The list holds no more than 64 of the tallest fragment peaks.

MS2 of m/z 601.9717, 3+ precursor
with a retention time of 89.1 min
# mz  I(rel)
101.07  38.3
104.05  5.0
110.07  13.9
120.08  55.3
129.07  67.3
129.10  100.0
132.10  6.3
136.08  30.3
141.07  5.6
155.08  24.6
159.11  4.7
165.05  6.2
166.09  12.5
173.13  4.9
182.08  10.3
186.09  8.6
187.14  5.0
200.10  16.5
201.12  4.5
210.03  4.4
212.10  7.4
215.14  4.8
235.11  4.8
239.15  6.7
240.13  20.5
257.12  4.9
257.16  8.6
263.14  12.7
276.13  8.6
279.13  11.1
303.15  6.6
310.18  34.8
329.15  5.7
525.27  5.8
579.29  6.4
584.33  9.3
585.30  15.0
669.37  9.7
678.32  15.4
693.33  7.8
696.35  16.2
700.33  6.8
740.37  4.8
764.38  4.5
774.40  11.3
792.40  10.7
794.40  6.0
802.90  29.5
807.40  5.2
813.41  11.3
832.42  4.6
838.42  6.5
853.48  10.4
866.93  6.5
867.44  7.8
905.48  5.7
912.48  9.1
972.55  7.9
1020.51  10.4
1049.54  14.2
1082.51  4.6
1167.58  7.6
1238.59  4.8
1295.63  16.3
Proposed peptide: AGAGGVDNLHVLDFQKY
Probability correct: 99%
Elemental formula: C81H122N22O25
Monoisotopic mass: 1802.8951 Da
Precursor error: -1.0 ppm
Share of listed intensity explained: 53%
Bonds covered: 12 of 16
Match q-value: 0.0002
From protein: Gamma-adducin (ADD3, Q9UEY8)
Organism: Homo sapiens
Residues whose order the peaks leave open: G5-V6, D7-L9, F14-Q15
Assigned peaks: 129.07 (b2), 120.08 (Imm-F), 101.07 (a2), 310.18 (y2), 136.08 (Imm-Y), 802.90 (y14++), 200.10 (b3), 696.35 (y11++), 585.30 (y4), 1049.54 (y8), 110.07 (Imm-H), 774.40 (y13++), 813.41 (y6), 182.08 (y1), 912.48 (y7), 186.09 (internal-GAG), 276.13 (internal-FQ), 257.16 (internal-QK), 867.44 (y16++ 13C), 700.33 (y5), 866.93 (y16++), 838.42 (y15++), 794.40 (y14-NH3++), 525.27 (y8++), 329.15 (internal-VDN), 257.12 (b4)

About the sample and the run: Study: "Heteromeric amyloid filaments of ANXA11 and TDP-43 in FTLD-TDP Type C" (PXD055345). This one is from Homo sapiens. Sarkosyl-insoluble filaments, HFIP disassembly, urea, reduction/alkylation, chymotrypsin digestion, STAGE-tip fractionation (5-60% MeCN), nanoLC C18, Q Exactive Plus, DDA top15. Cleaved with chymotrypsin. Peptides were fragmented with HCD and the spectra were recorded on Q Exactive Plus.